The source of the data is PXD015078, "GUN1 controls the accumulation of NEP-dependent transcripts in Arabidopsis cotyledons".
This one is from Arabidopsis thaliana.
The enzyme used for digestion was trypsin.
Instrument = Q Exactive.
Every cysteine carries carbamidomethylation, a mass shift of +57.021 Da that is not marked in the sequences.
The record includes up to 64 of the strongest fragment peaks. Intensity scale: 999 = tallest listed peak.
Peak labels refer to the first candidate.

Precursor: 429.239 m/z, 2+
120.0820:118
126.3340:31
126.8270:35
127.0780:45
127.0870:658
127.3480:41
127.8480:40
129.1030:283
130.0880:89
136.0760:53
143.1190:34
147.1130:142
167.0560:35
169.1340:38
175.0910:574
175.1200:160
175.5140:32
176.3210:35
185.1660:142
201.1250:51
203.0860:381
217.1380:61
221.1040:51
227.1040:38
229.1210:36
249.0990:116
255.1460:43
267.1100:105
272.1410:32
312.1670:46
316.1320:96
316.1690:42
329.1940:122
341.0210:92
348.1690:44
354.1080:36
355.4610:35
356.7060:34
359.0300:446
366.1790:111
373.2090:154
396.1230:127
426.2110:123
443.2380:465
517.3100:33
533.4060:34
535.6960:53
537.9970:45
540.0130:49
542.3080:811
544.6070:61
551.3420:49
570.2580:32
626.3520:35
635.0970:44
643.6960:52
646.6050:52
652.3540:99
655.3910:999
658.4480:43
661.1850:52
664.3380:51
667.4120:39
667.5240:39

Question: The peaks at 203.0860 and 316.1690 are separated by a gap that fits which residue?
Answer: The separation is 113.0830, consistent with leucine or isoleucine (L/I) at residue mass 113.0841.

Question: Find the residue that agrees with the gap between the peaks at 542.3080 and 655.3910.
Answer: A gap of 113.0830 fits leucine or isoleucine (L/I), residue mass 113.0841.

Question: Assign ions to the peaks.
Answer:
m/z 175.0910: a2
m/z 175.1200: y1
m/z 203.0860: b2
m/z 255.1460: y2-NH3
m/z 312.1670: y3-NH3
m/z 316.1690: b3
m/z 329.1940: y3
m/z 426.2110: y4-NH3
m/z 443.2380: y4
m/z 542.3080: y5
m/z 655.3910: y6

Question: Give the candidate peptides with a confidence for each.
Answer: AMIVNGPR
Confidence: near certain
Not ruled out: none found